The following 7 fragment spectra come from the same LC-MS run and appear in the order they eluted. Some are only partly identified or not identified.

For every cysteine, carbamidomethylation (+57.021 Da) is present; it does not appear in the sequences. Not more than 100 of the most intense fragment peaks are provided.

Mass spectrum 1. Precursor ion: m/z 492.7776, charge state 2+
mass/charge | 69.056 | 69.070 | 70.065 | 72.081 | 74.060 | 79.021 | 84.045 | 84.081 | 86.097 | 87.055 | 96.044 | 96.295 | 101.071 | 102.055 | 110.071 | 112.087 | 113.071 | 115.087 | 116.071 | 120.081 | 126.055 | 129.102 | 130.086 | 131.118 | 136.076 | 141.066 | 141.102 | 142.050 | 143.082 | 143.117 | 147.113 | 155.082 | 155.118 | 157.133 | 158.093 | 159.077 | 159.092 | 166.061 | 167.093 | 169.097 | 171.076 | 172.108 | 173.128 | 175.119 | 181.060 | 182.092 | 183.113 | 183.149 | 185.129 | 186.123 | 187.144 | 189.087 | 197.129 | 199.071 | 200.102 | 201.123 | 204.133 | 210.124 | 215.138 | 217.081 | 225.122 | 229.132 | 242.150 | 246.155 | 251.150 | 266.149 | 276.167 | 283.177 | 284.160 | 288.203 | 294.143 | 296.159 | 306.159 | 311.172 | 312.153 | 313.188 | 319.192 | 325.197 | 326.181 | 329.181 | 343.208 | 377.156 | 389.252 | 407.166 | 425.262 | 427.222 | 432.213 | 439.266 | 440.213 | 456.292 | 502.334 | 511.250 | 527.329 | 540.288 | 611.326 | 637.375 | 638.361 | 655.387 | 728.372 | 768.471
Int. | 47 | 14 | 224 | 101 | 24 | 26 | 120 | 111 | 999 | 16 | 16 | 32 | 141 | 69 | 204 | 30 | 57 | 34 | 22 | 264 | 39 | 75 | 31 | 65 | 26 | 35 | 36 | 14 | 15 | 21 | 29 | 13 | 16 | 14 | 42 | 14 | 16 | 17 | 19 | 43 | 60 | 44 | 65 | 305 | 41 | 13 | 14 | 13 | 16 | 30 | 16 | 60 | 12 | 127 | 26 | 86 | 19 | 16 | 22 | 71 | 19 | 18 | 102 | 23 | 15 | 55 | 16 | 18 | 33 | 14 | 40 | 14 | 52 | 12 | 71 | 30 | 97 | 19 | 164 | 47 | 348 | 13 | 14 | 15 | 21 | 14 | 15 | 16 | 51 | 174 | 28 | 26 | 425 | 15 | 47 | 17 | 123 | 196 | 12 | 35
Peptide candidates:
  ESLQALPAR, probability 0.99
Labelled peaks:
70.065  imm P
84.045  imm E-H2O
86.097  imm L/I
101.071  imm Q
102.055  a1
112.087  imm R-NH3
141.102  PA-CO internal
157.133  AL-CO internal
158.093  y1-NH3
169.097  PA internal
172.108  QA-CO internal
173.128  SL-CO internal
175.119  y1
183.113  SL-H2O internal
185.129  AL internal
189.087  a2
199.071  b2-H2O
200.102  QA internal
201.123  SL internal
217.081  b2
229.132  y2-NH3
242.150  LQ internal
246.155  y2
311.172  SLQ-H2O internal
312.153  b3-H2O
313.188  LQA internal
325.197  y3-H2O
326.181  y3-NH3
329.181  SLQ internal
343.208  y3
439.266  y4-NH3
440.213  b4-H2O
456.292  y4
511.250  b5-H2O
527.329  y5
638.361  y6-NH3
655.387  y6
768.471  y7

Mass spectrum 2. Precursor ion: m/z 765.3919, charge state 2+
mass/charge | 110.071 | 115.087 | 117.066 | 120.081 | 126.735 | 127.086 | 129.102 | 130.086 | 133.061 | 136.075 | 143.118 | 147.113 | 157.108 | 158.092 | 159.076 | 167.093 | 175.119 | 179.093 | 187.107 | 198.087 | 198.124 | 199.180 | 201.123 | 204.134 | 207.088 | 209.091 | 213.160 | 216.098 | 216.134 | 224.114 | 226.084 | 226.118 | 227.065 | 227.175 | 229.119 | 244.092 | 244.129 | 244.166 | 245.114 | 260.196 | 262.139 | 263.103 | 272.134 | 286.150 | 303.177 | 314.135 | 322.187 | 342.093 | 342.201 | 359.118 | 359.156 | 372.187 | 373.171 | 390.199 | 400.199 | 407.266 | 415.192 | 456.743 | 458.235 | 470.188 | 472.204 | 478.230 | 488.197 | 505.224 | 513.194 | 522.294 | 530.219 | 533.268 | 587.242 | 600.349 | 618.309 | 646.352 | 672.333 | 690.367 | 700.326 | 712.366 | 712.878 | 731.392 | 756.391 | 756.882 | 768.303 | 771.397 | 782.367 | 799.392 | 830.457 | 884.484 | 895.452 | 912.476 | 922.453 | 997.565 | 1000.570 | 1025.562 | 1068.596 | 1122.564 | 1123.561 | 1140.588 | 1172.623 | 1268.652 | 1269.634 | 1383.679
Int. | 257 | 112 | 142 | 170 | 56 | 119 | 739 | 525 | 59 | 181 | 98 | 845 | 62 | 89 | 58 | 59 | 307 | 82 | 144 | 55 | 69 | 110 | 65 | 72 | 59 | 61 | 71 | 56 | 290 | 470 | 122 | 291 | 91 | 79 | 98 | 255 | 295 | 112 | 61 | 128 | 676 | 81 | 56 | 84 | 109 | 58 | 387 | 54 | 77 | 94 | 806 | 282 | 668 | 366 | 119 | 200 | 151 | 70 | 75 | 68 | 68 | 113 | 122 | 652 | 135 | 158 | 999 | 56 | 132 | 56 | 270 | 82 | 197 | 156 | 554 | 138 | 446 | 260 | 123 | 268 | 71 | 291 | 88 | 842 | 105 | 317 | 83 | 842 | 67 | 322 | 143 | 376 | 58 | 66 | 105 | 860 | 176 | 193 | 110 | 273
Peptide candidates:
  REEDGIVLIDQDK, probability 0.99
Labelled peaks:
129.102  y1-H2O
130.086  y1-NH3
147.113  y1
199.180  LI-CO internal
201.123  ID-CO internal
213.160  IV internal
216.098  DQ-CO internal
227.175  LI internal
229.119  ID internal
244.092  DQ internal
244.129  y2-H2O
245.114  y2-NH3
262.139  y2
286.150  b2
342.201  LID internal
359.118  DQD internal
372.187  y3-H2O
373.171  y3-NH3
390.199  y3
400.199  b7^2
415.192  b3
456.743  b8^2
472.204  IDQD internal
488.197  y4-NH3
505.224  y4
513.194  b4-NH3
530.219  b4
587.242  b5
618.309  y5
672.333  a6
700.326  b6
731.392  y6
756.391  precursor-H2O^2
756.882  precursor-NH3^2
771.397  a7
782.367  b7-NH3
799.392  b7
830.457  y7
884.484  a8
895.452  b8-NH3
912.476  b8
997.565  a9
1000.570  y9
1025.562  b9
1123.561  b10-NH3
1140.588  b10
1268.652  b11
1383.679  b12

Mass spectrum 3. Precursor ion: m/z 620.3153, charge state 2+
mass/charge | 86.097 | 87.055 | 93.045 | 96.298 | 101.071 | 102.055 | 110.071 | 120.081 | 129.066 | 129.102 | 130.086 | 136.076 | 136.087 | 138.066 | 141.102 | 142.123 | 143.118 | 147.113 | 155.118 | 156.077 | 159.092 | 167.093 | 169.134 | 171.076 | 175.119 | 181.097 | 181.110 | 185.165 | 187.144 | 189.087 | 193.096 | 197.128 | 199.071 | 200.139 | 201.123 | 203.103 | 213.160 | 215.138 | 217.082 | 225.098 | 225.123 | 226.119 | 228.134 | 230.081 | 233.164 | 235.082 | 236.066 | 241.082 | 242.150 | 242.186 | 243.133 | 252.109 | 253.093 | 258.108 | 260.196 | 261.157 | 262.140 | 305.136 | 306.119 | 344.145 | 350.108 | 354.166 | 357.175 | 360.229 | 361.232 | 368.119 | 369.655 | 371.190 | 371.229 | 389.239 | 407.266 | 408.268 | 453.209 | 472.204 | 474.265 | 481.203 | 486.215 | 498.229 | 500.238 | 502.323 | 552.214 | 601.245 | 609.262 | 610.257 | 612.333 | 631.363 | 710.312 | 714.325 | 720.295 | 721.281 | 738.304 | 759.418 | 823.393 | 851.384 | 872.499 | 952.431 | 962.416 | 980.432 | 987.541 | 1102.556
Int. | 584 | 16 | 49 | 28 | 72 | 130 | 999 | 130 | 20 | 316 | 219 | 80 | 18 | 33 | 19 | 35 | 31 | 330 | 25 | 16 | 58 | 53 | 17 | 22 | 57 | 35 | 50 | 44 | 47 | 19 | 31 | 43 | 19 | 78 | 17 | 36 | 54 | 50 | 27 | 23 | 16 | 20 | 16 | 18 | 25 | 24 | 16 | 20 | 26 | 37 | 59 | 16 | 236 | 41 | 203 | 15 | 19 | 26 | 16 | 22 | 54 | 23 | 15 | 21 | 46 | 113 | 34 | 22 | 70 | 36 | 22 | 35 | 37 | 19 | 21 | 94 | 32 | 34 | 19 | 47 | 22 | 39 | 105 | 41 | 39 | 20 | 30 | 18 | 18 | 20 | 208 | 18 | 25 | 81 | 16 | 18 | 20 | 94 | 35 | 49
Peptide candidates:
  HDDLQELELK, probability 0.99
Labelled peaks:
86.097  imm L/I
101.071  imm Q
102.055  imm E
110.071  imm H
129.102  y1-H2O
130.086  y1-NH3
147.113  y1
215.138  EL-CO internal
225.098  a2
225.123  EL-H2O internal
235.082  b2-H2O
242.150  LQ internal
242.186  y2-H2O
243.133  EL internal
253.093  b2
258.108  QE internal
260.196  y2
305.136  b5^2
344.145  DDL internal
350.108  b3-H2O
357.175  DLQ internal
368.119  b3
369.655  b6^2
371.190  LQE internal
371.229  y3-H2O
389.239  y3
453.209  a4
472.204  DDLQ internal
481.203  b4
486.215  DLQE internal
500.238  QELE internal
502.323  y4
609.262  b5
631.363  y5
710.312  a6
720.295  b6-H2O
721.281  b6-NH3
738.304  b6
759.418  y6
823.393  a7
851.384  b7
872.499  y7
952.431  a8
962.416  b8-H2O
980.432  b8
987.541  y8
1102.556  y9

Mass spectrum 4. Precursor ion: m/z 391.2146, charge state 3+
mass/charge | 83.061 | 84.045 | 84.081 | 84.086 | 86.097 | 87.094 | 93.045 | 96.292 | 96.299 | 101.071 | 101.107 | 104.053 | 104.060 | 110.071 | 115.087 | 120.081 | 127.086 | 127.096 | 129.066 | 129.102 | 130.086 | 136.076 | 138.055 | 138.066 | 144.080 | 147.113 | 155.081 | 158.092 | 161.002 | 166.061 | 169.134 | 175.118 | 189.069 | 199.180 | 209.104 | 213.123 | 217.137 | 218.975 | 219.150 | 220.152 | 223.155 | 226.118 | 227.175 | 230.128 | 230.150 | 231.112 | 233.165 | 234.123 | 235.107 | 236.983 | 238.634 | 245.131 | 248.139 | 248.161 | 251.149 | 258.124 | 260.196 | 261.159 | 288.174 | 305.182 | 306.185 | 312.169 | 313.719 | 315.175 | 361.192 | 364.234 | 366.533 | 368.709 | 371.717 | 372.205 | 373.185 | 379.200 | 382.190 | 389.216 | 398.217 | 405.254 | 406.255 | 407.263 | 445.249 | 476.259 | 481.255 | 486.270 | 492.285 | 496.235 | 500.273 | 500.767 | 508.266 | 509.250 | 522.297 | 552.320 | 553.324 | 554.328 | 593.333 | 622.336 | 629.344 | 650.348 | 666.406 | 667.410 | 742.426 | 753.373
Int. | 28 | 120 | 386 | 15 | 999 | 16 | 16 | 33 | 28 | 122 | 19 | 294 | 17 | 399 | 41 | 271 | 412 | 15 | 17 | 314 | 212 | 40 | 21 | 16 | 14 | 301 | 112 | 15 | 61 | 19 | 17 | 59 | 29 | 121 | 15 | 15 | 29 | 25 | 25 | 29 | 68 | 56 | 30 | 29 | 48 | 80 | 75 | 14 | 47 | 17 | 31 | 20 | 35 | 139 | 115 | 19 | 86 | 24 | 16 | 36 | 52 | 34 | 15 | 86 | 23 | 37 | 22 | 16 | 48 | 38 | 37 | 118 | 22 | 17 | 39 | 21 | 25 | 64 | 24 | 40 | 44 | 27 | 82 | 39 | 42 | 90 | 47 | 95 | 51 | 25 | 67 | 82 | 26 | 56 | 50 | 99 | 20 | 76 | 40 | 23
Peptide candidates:
  GPQFLHIMTK, probability 0.99
Labelled peaks:
84.045  imm Q-NH3
84.081  imm K-NH3
86.097  imm L/I
101.071  imm Q
101.107  imm K
104.053  imm M
110.071  imm H
120.081  imm F
127.086  a2
129.102  y1-H2O
130.086  y1-NH3
147.113  y1
155.081  b2
217.137  IM-CO internal
223.155  LH-CO internal
226.118  PQ internal
230.150  y2-H2O
233.165  FL-CO internal
245.131  IM internal
248.161  y2
251.149  LH internal
261.159  FL internal
315.175  y5^2
361.192  y3-H2O
364.234  LHI internal
371.717  y6^2
372.205  y9^3
373.185  PQF internal
379.200  y3
382.190  HIM internal
389.216  QFL internal
398.217  FLH internal
445.249  y7^2
486.270  PQFL internal
492.285  y4
500.273  y8-H2O^2
500.767  y8-NH3^2
629.344  y5
742.426  y6

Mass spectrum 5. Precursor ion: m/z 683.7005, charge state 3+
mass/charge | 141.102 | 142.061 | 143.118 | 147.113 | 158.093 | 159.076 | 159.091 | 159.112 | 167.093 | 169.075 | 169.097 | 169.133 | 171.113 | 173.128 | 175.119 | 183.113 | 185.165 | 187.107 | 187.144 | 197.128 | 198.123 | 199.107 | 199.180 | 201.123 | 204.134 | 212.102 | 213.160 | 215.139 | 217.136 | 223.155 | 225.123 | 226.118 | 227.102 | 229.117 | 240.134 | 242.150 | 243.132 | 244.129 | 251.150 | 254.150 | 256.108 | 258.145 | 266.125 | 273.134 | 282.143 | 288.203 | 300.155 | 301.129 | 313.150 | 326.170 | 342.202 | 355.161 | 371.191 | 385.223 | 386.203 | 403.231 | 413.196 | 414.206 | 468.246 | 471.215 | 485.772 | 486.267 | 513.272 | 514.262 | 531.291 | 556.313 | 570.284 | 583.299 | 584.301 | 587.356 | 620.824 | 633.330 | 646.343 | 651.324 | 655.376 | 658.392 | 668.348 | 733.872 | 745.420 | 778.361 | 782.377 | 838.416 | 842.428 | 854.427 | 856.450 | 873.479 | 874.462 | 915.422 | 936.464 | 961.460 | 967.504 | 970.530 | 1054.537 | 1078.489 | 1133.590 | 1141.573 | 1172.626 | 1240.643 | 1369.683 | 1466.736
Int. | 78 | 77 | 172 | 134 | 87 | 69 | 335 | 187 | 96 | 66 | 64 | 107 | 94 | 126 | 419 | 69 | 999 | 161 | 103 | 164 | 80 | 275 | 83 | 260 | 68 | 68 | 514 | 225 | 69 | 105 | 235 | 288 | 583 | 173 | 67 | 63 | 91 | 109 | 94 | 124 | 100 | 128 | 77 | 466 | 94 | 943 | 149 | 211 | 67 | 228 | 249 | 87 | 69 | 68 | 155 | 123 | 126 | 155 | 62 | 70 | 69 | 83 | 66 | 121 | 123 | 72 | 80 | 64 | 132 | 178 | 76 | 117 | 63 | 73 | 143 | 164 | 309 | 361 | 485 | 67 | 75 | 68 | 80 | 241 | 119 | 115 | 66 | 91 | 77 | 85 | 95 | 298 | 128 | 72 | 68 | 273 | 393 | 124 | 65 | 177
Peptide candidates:
  IVELGAPEVSSLWHQQQK, probability 0.50
  IVELGAPEVSSIWHQQQK, probability 0.50
These differ only by I and L, which have the same mass.
Labelled peaks under the best match:
147.113  y1
159.091  imm W
185.165  a2
213.160  b2
226.118  GAP internal
242.150  LGA internal
258.145  y2-NH3
282.143  ELG-H2O internal
300.155  ELG internal
326.170  PEV internal
342.202  b3
355.161  GAPE internal
371.191  ELGA internal
386.203  y3-NH3
403.231  y3
514.262  y4-NH3
531.291  y4
620.824  y10^2
651.324  y5-NH3
668.348  y5
733.872  y12^2
854.427  y6
967.504  y7
1054.537  y8
1141.573  y9
1240.643  y10
1369.683  y11
1466.736  y12

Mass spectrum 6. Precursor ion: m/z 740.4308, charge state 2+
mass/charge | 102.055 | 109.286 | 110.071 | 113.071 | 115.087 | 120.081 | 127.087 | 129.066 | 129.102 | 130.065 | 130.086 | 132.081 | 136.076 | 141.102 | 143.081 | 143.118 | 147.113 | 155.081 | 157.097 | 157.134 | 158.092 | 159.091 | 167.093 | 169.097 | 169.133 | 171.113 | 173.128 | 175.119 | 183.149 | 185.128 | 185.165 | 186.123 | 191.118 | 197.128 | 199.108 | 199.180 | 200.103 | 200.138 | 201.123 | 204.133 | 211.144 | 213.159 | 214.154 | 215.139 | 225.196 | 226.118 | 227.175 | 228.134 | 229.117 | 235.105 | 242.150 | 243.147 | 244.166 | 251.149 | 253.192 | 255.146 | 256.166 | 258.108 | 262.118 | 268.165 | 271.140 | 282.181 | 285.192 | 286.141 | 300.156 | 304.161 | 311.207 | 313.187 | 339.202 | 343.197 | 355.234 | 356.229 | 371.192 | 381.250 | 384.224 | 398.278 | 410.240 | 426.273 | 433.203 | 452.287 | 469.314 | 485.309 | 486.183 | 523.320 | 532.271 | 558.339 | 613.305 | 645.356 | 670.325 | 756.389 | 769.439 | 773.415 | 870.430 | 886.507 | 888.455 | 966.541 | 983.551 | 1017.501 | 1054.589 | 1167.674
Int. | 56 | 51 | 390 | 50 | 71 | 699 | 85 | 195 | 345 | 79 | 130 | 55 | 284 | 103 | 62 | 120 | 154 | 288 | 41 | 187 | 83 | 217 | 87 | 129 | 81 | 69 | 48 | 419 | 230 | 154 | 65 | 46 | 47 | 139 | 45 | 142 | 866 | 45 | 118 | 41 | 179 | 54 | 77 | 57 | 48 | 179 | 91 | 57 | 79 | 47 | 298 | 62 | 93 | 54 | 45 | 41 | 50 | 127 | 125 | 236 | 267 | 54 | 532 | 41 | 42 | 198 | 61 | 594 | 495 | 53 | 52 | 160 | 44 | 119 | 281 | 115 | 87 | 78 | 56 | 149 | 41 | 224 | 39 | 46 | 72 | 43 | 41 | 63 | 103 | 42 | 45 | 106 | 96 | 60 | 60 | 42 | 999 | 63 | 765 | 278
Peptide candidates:
  AGALIAPIQIVEER, probability 0.99
Labelled peaks:
102.055  imm E
129.066  b2
158.092  y1-NH3
175.119  y1
200.103  b3
242.150  GAL internal
282.181  IAP internal
285.192  a4
304.161  y2
313.187  b4
339.202  PIQ internal
355.234  IQI internal
398.278  a5
410.240  APIQ internal
426.273  b5
433.203  y3
452.287  PIQI internal
532.271  y4
645.356  y5
756.389  y6-NH3
773.415  y6
983.551  y8
1054.589  y9
1167.674  y10

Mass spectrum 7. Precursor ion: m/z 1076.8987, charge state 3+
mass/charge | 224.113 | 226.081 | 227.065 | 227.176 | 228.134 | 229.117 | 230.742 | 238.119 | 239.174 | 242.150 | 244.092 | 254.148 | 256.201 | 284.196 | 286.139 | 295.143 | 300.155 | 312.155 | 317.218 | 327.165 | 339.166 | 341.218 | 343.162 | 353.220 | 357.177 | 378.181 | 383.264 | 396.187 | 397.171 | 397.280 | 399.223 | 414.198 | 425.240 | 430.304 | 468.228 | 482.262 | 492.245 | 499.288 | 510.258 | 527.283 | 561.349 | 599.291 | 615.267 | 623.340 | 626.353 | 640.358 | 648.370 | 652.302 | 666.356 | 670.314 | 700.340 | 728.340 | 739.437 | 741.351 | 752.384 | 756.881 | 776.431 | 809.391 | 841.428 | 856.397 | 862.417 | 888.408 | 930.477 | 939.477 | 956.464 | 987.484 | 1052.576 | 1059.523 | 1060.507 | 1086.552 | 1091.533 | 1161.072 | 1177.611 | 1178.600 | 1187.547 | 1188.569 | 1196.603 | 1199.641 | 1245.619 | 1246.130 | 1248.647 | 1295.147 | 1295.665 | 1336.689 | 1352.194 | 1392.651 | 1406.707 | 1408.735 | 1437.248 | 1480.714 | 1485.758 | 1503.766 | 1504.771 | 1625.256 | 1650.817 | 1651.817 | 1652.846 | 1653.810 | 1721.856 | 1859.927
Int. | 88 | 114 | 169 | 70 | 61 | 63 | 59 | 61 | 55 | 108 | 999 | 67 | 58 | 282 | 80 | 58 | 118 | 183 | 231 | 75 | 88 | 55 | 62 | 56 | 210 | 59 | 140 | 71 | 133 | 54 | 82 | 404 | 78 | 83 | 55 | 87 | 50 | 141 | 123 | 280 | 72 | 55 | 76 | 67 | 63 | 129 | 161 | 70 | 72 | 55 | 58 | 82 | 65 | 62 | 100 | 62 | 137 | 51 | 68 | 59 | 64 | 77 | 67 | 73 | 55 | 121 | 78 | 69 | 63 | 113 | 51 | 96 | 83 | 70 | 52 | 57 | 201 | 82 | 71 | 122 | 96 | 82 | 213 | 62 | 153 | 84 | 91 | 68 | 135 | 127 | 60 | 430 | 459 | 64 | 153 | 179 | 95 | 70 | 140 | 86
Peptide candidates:
  DQIGLIVVATTSATHAFPSAACQIQSMLGIK, probability 0.99
Labelled peaks:
226.081  b2-H2O
227.065  b2-NH3
227.176  LI internal
242.150  QI internal
244.092  b2
284.196  IGL internal
317.218  y3
327.165  PSAA internal
339.166  b3-H2O
357.177  b3
383.264  GLIV internal
396.187  b4-H2O
397.171  b4-NH3
397.280  IGLI internal
414.198  b4
430.304  y4
499.288  a5
510.258  b5-NH3
527.283  b5
561.349  y5
623.340  b6-NH3
640.358  b6
648.370  y6
739.437  b7
752.384  y14^2
776.431  y7
1059.523  y20^2
1177.611  y10
1245.619  y24^2
1246.130  y24^2 iso1
1248.647  y11
1295.147  y25^2
1406.707  y13
1485.758  y14-H2O
1503.766  y14
1504.771  y14 iso1
1650.817  y15
1651.817  y15 iso1
1721.856  y16

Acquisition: The sample originates from Escherichia coli. Protease: trypsin. Instrument: Q Exactive, HCD.